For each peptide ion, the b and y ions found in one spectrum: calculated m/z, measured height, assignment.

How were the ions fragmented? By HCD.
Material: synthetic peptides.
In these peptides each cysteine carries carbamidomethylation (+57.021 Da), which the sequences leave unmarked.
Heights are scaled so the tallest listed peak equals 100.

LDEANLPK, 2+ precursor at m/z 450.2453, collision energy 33
147.113/14 <y(1)>, 229.118/29 <b(2)>, 244.166/100 <y(2)>
336.190/1 <y(6)²⁺>, 357.250/13 <y(3)>, 358.161/4 <b(3)>
429.198/1 <b(4)>, 471.293/9 <y(4)>, 542.330/20 <y(5)>
543.241/17 <b(5)>, 656.325/1 <b(6)>, 671.372/40 <y(6)>
786.399/65 <y(7)>

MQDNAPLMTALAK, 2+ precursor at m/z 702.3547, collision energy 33
147.113/16 <y(1)>, 218.150/13 <y(2)>, 260.106/33 <b(2)>
331.234/10 <y(3)>, 375.133/14 <b(3)>, 402.271/12 <y(4)>
422.752/7 <y(8)²⁺>, 489.176/6 <b(4)>, 503.319/18 <y(5)>
560.213/19 <b(5)>, 634.359/18 <y(6)>, 747.443/9 <y(7)>
844.496/100 <y(8)>, 915.533/17 <y(9)>, 1029.576/16 <y(10)>
1144.603/48 <y(11)>, 1272.662/3 <y(12)>

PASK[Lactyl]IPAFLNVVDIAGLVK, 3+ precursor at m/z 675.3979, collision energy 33
147.113/60 <y(1)>, 169.097/18 <b(2)>, 246.181/14 <y(2)>
333.695/30 <b(6)²⁺>, 369.213/21 <b(7)²⁺>, 442.747/13 <b(8)²⁺>
456.245/48 <b(4)>, 499.289/22 <b(9)²⁺>, 569.329/100 <b(5)>
715.435/53 <y(7)>, 737.419/46 <b(7)>, 814.503/68 <y(8)>
884.488/46 <b(8)>, 997.572/16 <b(9)>, 1027.615/21 <y(10)>

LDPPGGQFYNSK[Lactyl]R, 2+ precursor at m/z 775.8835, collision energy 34
175.119/9 <y(1)>, 229.118/2 <b(2)>, 326.171/1 <b(3)>
375.235/1 <y(2)>, 423.224/1 <b(4)>, 462.267/2 <y(3)>
536.265/1 <y(8)²⁺>, 576.310/5 <y(4)>, 613.302/35 <y(10)²⁺>
661.828/100 <y(11)²⁺>, 739.373/9 <y(5)>, 886.442/10 <y(6)>
1014.500/3 <y(7)>, 1071.522/6 <y(8)>, 1128.543/15 <y(9)>
1225.596/30 <y(10)>, 1322.649/4 <y(11)>

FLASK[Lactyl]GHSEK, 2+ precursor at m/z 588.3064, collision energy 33
147.113/5 <y(1)>, 261.160/52 <b(2)>, 332.197/5 <b(3)>
363.187/11 <y(3)>, 422.712/10 <y(7)²⁺>, 458.230/21 <y(8)²⁺>
500.246/6 <y(4)>, 514.772/12 <y(9)²⁺>, 557.268/27 <y(5)>
757.384/11 <y(6)>, 844.416/37 <y(7)>, 915.453/100 <y(8)>
1028.537/9 <y(9)>

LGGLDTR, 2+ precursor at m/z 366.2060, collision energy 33
171.113/1 <b(2)>, 175.119/15 <y(1)>, 228.134/10 <b(3)>
252.642/1 <y(4)²⁺>, 276.167/100 <y(2)>, 341.218/1 <b(4)>
391.194/13 <y(3)>, 504.278/11 <y(4)>, 618.321/22 <y(6)>

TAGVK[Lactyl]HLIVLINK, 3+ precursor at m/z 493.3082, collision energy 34
131.081/2 <y(2)²⁺>, 147.113/35 <y(1)>, 173.092/75 <b(2)>
230.114/14 <b(3)>, 261.156/100 <y(2)>, 329.182/4 <b(4)>
374.240/39 <y(3)>, 475.313/15 <y(8)²⁺>, 487.324/31 <y(4)>
575.371/35 <y(9)²⁺>, 586.392/37 <y(5)>, 653.416/37 <y(11)²⁺>
666.357/9 <b(6)>, 688.935/9 <y(12)²⁺>, 699.476/28 <y(6)>
779.441/5 <b(7)>, 812.560/24 <y(7)>, 892.525/5 <b(8)>
949.619/40 <y(8)>, 991.594/6 <b(9)>, 1149.735/8 <y(9)>

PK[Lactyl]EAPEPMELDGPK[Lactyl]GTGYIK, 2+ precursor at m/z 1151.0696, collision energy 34
147.113/10 <y(1)>, 260.197/6 <y(2)>, 298.176/86 <b(2)>
427.219/100 <b(3)>, 480.282/10 <y(4)>, 498.256/68 <b(4)>
581.329/7 <y(5)>, 638.351/22 <y(6)>, 724.351/14 <b(6)>
789.398/11 <y(14)²⁺>, 935.520/19 <y(8)>, 952.444/4 <b(8)>
992.541/85 <y(9)>, 1107.568/17 <y(10)>, 1220.652/17 <y(11)>
1309.598/5 <b(11)>, 1349.695/9 <y(12)>, 1480.735/4 <y(13)>
1577.788/33 <y(14)>, 1803.883/26 <y(16)>, 1874.920/4 <y(17)>